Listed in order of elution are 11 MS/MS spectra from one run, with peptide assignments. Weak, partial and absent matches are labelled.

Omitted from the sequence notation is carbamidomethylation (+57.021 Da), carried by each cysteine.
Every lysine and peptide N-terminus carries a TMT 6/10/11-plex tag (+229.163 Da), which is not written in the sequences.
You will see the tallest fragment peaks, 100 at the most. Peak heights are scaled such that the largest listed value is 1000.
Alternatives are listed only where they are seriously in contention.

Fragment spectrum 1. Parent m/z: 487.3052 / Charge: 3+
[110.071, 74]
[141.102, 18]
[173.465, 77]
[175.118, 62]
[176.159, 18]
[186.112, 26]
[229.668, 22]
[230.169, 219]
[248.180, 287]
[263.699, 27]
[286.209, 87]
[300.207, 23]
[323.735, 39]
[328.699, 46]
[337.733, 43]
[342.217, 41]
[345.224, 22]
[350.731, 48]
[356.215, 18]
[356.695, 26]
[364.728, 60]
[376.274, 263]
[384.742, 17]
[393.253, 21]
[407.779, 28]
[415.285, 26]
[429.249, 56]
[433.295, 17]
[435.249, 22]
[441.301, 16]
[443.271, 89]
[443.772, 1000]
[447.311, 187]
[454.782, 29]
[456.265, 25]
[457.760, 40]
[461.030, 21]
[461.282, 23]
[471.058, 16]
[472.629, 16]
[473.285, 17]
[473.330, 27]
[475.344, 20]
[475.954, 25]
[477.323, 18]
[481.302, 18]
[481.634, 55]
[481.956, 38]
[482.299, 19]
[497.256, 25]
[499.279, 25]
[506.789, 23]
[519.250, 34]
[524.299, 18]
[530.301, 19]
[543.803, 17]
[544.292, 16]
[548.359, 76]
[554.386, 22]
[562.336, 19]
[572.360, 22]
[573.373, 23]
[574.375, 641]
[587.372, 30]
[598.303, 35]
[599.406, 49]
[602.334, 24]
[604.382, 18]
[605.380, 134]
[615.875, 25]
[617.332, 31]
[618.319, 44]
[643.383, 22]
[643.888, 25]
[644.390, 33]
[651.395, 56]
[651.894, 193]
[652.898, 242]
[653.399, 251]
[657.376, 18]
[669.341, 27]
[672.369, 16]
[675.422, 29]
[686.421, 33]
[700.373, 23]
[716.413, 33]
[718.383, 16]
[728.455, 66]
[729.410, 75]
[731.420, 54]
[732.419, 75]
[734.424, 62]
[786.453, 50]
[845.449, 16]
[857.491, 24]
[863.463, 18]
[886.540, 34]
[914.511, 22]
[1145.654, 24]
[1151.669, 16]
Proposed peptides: {"SKPDPTK": 0.60}
Matched peaks:
- 376.274: y1
- 477.323: y2
- 574.375: y3
- 786.453: y5
- 572.360: y6(2+)
- 337.733: b2(2+)
- 886.540: b4
- 443.772: b4(2+)
- 672.369: y4-NH3
- 481.302: prec-H2O(3+)
- 481.634: prec-NH3(3+)
- 230.169: intact tag

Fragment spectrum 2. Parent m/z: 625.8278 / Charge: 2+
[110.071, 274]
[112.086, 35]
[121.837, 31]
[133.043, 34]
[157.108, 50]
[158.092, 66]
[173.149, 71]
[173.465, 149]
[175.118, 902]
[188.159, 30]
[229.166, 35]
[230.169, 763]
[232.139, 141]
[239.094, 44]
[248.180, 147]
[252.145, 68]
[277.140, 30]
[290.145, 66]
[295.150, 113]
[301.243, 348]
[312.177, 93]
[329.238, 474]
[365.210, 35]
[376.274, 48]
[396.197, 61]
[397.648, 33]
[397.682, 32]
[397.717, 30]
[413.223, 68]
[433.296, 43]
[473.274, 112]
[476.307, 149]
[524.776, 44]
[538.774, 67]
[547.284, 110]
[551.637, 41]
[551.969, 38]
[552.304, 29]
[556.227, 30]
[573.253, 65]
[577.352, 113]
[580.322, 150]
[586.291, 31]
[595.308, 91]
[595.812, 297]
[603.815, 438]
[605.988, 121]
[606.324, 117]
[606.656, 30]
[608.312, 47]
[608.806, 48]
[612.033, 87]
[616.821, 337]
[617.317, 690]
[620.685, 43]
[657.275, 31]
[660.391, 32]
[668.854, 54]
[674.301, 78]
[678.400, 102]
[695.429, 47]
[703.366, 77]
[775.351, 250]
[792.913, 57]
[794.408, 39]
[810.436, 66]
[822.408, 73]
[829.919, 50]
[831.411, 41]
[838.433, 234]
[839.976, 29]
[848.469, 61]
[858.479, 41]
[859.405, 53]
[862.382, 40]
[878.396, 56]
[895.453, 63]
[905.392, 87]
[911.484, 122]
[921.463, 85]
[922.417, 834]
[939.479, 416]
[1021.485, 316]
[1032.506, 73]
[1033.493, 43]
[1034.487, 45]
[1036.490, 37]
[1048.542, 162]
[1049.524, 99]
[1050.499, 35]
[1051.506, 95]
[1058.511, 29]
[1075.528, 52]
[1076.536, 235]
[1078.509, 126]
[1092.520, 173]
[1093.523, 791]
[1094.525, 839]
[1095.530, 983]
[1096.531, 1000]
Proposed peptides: {"VFTTCTHR": 0.99}
Mass error: -2.4 ppm; Bonds covered: 7 of 7; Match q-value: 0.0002; Order taken from the database: none
Matched peaks:
- 175.118: y1
- 312.177: y2
- 413.223: y3
- 573.253: y4
- 674.301: y5
- 775.351: y6
- 922.417: y7
- 329.238: b1
- 476.307: b2
- 577.352: b3
- 678.400: b4
- 838.433: b5
- 939.479: b6
- 1076.536: b7
- 538.774: b7(2+)
- 157.108: y1-H2O
- 158.092: y1-NH3
- 295.150: y2-NH3
- 396.197: y3-NH3
- 556.227: y4-NH3
- 657.275: y5-NH3
- 905.392: y7-NH3
- 660.391: b4-H2O
- 921.463: b6-H2O
- 301.243: a1
- 810.436: a5
- 911.484: a6
- 1048.542: a7
- 616.821: prec-H2O(2+)
- 617.317: prec-NH3(2+)
- 110.071: imm. H
- 112.086: imm. R-NH3
- 133.043: imm. C(cam)
- 230.169: intact tag

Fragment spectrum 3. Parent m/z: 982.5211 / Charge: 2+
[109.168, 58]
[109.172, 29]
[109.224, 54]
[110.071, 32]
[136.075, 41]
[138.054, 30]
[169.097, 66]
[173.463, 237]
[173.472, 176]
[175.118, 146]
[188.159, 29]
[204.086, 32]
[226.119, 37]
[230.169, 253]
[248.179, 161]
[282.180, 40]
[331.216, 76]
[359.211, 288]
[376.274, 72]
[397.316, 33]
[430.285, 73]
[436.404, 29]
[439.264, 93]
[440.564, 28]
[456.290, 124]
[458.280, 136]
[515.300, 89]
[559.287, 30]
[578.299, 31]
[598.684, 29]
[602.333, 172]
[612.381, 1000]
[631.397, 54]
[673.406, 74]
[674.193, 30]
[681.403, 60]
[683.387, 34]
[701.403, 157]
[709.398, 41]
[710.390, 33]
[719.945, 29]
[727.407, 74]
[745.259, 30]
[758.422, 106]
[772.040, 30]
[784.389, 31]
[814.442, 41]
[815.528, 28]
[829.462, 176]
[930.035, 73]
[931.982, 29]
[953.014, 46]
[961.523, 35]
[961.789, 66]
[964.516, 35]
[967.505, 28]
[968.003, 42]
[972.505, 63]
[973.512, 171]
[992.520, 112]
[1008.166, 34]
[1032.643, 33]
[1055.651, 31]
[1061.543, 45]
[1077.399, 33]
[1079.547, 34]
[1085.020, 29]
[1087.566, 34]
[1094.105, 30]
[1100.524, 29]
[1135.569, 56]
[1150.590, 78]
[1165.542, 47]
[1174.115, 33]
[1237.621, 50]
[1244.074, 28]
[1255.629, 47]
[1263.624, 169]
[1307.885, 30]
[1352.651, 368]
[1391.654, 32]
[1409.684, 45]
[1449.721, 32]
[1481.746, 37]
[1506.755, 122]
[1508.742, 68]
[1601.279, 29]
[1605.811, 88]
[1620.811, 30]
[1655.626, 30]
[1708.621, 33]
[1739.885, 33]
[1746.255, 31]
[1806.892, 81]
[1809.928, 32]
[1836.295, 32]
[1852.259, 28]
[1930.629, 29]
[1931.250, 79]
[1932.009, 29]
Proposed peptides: no peptide assigned

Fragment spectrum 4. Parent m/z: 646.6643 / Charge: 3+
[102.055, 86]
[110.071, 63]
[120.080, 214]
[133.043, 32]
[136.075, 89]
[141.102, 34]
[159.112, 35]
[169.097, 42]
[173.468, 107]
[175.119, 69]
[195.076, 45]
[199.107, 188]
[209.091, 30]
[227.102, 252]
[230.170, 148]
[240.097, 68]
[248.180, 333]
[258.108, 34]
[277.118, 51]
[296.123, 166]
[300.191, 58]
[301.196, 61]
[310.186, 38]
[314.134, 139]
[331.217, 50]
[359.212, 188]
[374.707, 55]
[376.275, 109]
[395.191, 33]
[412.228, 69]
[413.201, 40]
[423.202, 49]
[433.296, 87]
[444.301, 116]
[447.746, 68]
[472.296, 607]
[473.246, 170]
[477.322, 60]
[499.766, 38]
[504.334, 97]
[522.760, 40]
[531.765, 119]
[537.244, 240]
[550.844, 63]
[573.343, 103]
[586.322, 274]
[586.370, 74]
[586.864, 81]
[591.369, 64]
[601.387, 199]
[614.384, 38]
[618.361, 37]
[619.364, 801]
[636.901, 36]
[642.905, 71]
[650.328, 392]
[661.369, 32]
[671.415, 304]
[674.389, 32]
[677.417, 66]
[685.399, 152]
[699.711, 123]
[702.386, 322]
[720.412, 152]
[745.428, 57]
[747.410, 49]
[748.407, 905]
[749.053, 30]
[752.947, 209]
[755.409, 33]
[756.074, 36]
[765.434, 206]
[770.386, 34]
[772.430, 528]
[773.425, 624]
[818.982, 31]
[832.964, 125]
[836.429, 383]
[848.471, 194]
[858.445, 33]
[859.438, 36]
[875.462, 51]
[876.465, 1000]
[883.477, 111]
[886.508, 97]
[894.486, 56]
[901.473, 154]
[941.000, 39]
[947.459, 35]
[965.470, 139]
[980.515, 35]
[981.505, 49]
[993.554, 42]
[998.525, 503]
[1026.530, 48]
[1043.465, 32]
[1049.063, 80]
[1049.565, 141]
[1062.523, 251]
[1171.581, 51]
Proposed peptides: {"EIFEQPESVINTM(+15.99)R": 0.99}
Mass error: -2.9 ppm; Bonds covered: 11 of 13; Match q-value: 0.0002; Order taken from the database: S8-V9, T12-M13
Matched peaks:
- 175.119: y1
- 423.202: y3
- 537.244: y4
- 650.328: y5
- 836.429: y7
- 965.470: y8
- 1062.523: y9
- 531.765: y9(2+)
- 359.212: b1
- 472.296: b2
- 619.364: b3
- 748.407: b4
- 876.465: b5
- 473.246: y4-CH4SO
- 685.399: y6-CH4SO
- 772.430: y7-CH4SO
- 901.473: y8-CH4SO
- 947.459: y8-H2O
- 998.525: y9-CH4SO
- 499.766: y9-CH4SO(2+)
- 522.760: y9-H2O(2+)
- 859.438: b5-NH3
- 1171.581: b8-H2O
- 331.217: a1
- 444.301: a2
- 591.369: a3
- 720.412: a4
- 848.471: a5
- 296.123: PES-H2O internal
- 300.191: SVI internal
- 314.134: PES internal
- 413.201: PESV internal
- 102.055: imm. E
- 120.080: imm. F
- 230.170: intact tag

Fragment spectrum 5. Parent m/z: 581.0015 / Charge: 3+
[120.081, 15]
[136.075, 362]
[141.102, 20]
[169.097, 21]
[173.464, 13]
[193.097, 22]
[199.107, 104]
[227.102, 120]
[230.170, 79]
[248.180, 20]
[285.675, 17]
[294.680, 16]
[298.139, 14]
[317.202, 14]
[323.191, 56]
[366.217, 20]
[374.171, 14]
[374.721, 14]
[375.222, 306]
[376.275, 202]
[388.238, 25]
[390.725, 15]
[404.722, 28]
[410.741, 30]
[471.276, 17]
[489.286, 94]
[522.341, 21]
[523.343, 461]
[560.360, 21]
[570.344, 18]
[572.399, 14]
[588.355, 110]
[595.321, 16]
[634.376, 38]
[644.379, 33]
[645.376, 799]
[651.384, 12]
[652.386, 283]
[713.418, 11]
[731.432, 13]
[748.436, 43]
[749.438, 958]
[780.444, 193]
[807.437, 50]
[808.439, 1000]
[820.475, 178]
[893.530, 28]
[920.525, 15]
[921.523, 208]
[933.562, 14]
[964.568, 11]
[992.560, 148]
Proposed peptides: {"SATVGYIAPEFK": 0.99}
Mass error: -2.1 ppm; Bonds covered: 11 of 11; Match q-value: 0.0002; Order taken from the database: none
Matched peaks:
- 376.275: y1
- 523.343: y2
- 652.386: y3
- 749.438: y4
- 375.222: y4(2+)
- 820.475: y5
- 410.741: y5(2+)
- 933.562: y6
- 317.202: b1
- 388.238: b2
- 489.286: b3
- 588.355: b4
- 645.376: b5
- 808.439: b6
- 921.523: b7
- 992.560: b8
- 634.376: y3-H2O
- 731.432: y4-H2O
- 366.217: y4-H2O(2+)
- 471.276: b3-H2O
- 570.344: b4-H2O
- 560.360: a4
- 780.444: a6
- 893.530: a7
- 964.568: a8
- 141.102: AP-CO internal
- 169.097: AP internal
- 199.107: PE-CO internal
- 227.102: PE internal
- 298.139: APE internal
- 374.171: PEF internal
- 120.081: imm. F
- 136.075: imm. Y
- 230.170: intact tag

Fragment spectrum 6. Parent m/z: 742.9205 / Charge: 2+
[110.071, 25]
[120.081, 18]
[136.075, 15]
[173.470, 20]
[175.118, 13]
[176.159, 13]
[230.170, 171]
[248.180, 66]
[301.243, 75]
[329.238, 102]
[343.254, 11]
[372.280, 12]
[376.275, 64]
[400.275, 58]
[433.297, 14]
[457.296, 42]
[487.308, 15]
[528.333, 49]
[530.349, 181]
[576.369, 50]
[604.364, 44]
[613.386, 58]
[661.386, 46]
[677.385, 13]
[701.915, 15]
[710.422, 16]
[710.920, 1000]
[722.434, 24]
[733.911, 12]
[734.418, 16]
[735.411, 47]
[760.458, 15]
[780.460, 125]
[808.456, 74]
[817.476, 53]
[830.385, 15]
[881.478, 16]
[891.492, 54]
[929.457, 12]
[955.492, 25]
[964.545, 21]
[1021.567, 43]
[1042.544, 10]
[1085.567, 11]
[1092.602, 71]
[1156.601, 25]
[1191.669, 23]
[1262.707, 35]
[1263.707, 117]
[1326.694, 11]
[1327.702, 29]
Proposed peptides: {"VAGFGFM(+15.99)PGK": 0.99}
Mass error: +0.1 ppm; Bonds covered: 9 of 9; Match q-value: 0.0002; Order taken from the database: none
Matched peaks:
- 376.275: y1
- 433.297: y2
- 530.349: y3
- 677.385: y4
- 881.478: y6
- 1085.567: y8
- 1156.601: y9
- 329.238: b1
- 400.275: b2
- 457.296: b3
- 604.364: b4
- 661.386: b5
- 808.456: b6
- 955.492: b7
- 613.386: y4-CH4SO
- 760.458: y5-CH4SO
- 817.476: y6-CH4SO
- 964.545: y7-CH4SO
- 1021.567: y8-CH4SO
- 1092.602: y9-CH4SO
- 891.492: b7-CH4SO
- 301.243: a1
- 372.280: a2
- 576.369: a4
- 780.460: a6
- 710.920: prec-CH4SO(2+)
- 733.911: prec-H2O(2+)
- 120.081: imm. F
- 230.170: intact tag
- 734.418: prec-H2O(2+) iso1

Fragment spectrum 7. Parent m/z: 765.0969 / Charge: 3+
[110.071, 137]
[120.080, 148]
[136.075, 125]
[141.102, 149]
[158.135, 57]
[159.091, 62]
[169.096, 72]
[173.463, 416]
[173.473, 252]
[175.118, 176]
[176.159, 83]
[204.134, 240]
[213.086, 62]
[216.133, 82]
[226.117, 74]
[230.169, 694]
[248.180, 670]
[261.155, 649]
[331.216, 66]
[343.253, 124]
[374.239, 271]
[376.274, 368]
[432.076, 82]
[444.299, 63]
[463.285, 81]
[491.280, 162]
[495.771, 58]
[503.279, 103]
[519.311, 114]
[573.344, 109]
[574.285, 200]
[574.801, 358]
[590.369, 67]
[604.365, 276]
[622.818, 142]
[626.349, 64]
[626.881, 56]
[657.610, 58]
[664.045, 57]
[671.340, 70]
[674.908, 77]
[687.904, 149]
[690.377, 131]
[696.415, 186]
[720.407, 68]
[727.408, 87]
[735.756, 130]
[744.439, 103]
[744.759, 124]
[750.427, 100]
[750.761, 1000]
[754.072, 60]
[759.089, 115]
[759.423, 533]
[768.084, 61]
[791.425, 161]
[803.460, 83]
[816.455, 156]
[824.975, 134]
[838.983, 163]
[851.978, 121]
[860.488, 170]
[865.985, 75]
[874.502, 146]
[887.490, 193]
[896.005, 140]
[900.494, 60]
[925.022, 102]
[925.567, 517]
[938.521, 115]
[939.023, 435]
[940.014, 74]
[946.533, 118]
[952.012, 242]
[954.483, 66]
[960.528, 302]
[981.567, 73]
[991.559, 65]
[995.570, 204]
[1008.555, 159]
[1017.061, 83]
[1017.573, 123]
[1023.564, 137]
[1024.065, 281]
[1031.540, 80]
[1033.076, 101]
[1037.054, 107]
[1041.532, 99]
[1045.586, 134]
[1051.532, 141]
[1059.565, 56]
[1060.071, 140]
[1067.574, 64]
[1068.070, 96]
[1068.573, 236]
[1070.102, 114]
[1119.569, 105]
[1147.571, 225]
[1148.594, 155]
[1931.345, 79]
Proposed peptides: no confident match

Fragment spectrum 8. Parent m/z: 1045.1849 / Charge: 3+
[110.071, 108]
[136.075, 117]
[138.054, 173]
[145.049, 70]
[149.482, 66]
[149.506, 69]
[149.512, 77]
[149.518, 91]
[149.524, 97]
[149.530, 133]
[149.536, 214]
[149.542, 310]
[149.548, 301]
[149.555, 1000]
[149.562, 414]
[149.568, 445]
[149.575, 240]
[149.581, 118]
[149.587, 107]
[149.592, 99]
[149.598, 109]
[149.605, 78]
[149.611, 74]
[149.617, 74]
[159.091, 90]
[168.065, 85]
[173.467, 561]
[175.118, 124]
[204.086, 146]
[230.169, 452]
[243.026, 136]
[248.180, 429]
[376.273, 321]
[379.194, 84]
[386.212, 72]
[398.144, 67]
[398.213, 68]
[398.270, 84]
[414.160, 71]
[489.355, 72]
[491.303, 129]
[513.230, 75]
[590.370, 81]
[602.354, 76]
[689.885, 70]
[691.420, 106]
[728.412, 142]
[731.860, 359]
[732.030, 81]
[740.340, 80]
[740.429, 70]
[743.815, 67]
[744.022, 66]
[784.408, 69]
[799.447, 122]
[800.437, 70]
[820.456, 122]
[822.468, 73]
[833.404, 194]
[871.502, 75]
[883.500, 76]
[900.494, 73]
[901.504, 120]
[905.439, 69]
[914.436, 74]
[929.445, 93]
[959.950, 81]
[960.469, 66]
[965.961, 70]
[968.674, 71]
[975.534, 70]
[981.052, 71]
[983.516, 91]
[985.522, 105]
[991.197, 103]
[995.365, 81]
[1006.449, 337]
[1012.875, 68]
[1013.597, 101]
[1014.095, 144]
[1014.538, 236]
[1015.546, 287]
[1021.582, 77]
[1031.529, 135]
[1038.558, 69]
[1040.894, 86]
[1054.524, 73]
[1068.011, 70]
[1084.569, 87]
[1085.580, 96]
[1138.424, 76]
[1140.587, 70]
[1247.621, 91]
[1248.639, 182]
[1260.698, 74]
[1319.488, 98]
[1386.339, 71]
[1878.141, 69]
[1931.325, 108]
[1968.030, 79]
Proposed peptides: {"GLQEAATNPDSNVSCIYTYETVDK": 0.90}
Mass error: +0.1 ppm; Bonds covered: 12 of 23; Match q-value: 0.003; Order taken from the database: G1-A5, P9-I16
Matched peaks:
- 376.273: y1
- 491.303: y2
- 590.370: y3
- 691.420: y4
- 820.456: y5
- 983.516: y6
- 1084.569: y7
- 1247.621: y8
- 728.412: b5
- 799.447: b6
- 900.494: b7
- 1014.538: b8
- 136.075: imm. Y
- 230.169: intact tag
- 1015.546: b8 iso1
- 1085.580: y7 iso1

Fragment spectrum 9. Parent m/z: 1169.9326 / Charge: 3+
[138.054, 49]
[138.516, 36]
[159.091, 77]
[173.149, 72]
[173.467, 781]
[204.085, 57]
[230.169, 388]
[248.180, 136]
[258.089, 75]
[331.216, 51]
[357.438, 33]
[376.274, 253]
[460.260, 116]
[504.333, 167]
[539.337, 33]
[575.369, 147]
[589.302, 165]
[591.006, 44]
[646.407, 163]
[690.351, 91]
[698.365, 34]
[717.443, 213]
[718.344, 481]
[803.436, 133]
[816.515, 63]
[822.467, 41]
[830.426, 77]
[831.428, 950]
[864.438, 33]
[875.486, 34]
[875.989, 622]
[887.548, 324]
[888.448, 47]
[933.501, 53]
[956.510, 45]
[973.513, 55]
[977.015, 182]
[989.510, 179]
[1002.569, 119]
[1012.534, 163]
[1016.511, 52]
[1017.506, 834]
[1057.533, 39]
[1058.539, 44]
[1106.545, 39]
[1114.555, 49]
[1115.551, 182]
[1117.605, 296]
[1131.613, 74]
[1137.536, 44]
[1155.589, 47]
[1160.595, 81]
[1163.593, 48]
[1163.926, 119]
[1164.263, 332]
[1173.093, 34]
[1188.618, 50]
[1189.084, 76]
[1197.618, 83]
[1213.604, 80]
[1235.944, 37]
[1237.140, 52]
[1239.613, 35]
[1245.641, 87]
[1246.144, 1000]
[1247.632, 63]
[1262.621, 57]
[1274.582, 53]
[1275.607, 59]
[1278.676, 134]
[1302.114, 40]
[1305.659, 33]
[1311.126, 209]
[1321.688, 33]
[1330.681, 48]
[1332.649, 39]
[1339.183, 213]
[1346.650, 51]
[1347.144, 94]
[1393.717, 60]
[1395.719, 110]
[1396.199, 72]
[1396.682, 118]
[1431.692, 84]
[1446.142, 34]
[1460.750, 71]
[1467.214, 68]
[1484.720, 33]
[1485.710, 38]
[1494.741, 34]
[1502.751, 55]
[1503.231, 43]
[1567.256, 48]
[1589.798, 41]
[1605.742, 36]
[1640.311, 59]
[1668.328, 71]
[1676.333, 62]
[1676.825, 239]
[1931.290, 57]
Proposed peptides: {"TEEELWPCPIASDKDFEDAVAAAQK": 0.99}
Mass error: -2.5 ppm; Bonds covered: 23 of 24; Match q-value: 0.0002; Order taken from the database: P9-I10
Matched peaks:
- 376.274: y1
- 504.333: y2
- 575.369: y3
- 646.407: y4
- 717.443: y5
- 816.515: y6
- 887.548: y7
- 1002.569: y8
- 1131.613: y9
- 1278.676: y10
- 1393.717: y11
- 875.989: y12(2+)
- 933.501: y13(2+)
- 977.015: y14(2+)
- 1012.534: y15(2+)
- 1117.605: y17(2+)
- 1197.618: y18(2+)
- 1246.144: y19(2+)
- 1339.183: y20(2+)
- 1395.719: y21(2+)
- 331.216: b1
- 460.260: b2
- 589.302: b3
- 718.344: b4
- 831.428: b5
- 1017.506: b6
- 1114.555: b7
- 1274.582: b8
- 1484.720: b10
- 1115.551: b15(2+)
- 1189.084: b16(2+)
- 1311.126: b18(2+)
- 1346.650: b19(2+)
- 1431.692: b21(2+)
- 1467.214: b22(2+)
- 1188.618: y18-H2O(2+)
- 1237.140: y19-H2O(2+)
- 1330.681: y20-NH3(2+)
- 1106.545: b15-H2O(2+)
- 1302.114: b18-H2O(2+)
- 690.351: a4
- 803.436: a5
- 989.510: a6
- 1163.926: prec-H2O(3+)
- 1164.263: prec-NH3(3+)
- 258.089: PC internal
- 159.091: imm. W
- 230.169: intact tag
- 1347.144: b19(2+) iso1

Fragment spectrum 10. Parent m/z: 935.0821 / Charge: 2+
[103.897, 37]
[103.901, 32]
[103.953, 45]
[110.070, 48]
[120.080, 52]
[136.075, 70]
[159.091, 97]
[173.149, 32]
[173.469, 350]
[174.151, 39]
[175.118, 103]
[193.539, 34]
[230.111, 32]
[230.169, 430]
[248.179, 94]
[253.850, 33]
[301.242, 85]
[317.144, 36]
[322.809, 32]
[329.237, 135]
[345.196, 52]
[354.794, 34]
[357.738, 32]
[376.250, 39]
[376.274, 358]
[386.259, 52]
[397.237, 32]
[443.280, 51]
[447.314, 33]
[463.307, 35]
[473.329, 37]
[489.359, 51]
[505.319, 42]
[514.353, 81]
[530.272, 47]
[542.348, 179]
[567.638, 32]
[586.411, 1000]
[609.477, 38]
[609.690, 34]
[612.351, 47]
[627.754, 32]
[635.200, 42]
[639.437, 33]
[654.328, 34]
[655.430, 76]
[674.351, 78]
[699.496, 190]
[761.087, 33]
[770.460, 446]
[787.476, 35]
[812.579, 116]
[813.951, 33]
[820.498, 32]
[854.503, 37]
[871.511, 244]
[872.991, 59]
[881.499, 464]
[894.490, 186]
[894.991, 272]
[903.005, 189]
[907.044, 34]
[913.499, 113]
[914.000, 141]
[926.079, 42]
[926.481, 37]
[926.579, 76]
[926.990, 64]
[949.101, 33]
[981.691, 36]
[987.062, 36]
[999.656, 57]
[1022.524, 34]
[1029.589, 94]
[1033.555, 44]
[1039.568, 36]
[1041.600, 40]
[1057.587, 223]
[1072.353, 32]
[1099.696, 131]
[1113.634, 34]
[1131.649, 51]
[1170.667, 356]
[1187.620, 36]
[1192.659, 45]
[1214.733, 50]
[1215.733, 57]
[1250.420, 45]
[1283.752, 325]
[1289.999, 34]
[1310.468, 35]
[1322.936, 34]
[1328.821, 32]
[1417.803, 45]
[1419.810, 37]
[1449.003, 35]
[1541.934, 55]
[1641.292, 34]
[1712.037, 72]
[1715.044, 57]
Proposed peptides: {"VGGVLDTWLLPLK": 0.99}
Mass error: -2.4 ppm; Bonds covered: 12 of 12; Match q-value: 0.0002; Order taken from the database: none
Matched peaks:
- 376.274: y1
- 489.359: y2
- 586.411: y3
- 699.496: y4
- 812.579: y5
- 1099.696: y7
- 1214.733: y8
- 329.237: b1
- 386.259: b2
- 443.280: b3
- 542.348: b4
- 655.430: b5
- 770.460: b6
- 871.511: b7
- 1057.587: b8
- 1170.667: b9
- 1283.752: b10
- 1039.568: b8-H2O
- 301.242: a1
- 514.353: a4
- 1029.589: a8
- 926.079: prec-H2O(2+)
- 159.091: imm. W
- 230.169: intact tag
- 926.579: prec-H2O(2+) iso1
- 1215.733: y8 iso1

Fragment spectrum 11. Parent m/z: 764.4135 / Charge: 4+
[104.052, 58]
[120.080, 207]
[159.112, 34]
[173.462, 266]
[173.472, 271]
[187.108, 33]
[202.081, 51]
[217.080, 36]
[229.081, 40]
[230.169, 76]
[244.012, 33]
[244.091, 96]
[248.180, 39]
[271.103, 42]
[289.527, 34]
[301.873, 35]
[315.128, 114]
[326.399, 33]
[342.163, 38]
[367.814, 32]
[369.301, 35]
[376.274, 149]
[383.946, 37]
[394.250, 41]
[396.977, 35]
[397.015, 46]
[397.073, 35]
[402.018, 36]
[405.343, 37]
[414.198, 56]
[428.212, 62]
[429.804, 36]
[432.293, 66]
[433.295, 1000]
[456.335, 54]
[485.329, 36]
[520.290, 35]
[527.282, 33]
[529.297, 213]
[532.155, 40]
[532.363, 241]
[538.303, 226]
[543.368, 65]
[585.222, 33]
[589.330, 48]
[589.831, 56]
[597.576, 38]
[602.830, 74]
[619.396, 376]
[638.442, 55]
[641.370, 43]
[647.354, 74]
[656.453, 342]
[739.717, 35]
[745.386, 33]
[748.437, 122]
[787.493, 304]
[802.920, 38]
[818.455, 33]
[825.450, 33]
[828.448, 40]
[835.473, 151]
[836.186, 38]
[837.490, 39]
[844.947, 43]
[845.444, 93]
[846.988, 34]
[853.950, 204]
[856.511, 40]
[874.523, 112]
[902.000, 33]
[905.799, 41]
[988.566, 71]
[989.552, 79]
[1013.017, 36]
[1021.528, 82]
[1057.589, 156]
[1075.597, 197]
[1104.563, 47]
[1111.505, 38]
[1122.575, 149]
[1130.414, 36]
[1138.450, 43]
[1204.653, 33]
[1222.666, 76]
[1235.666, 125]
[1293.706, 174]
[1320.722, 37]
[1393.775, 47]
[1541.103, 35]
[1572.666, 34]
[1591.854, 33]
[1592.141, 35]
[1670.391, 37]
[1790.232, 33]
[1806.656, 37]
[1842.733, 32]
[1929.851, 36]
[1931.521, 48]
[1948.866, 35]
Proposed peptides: {"LISIMSNSFAVDQAILTGESESVGK": 0.99}
Mass error: -3.6 ppm; Bonds covered: 18 of 24; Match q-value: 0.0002; Order taken from the database: L1-I2, V11-I15, G18-E19
Matched peaks:
- 376.274: y1
- 433.295: y2
- 532.363: y3
- 619.396: y4
- 748.437: y5
- 835.473: y6
- 1021.528: y8
- 1122.575: y9
- 1235.666: y10
- 456.335: b2
- 543.368: b3
- 656.453: b4
- 787.493: b5
- 874.523: b6
- 988.566: b7
- 1075.597: b8
- 1222.666: b9
- 1293.706: b10
- 1104.563: y9-H2O
- 638.442: b4-H2O
- 856.511: b6-H2O
- 1057.589: b8-H2O
- 1204.653: b9-H2O
- 159.112: SV-CO internal
- 187.108: SV internal
- 202.081: SN internal
- 217.080: ES internal
- 244.091: DQ internal
- 315.128: DQA internal
- 414.198: AVDQ internal
- 428.212: DQAI internal
- 104.052: imm. M
- 120.080: imm. F
- 230.169: intact tag

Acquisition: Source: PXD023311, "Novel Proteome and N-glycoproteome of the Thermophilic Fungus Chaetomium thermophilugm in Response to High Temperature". The sample originates from Thermochaetoides thermophila. Conditions of this sample: strain: CGMCC 3.17990; material: mycelium; medium: CCM medium; time: 3 days growth; temperature: 30, 50 and 55 °C mixed in one TMT set; fraction: 10. The peptides come from proteins digested with trypsin. Instrument: Q Exactive Plus, HCD.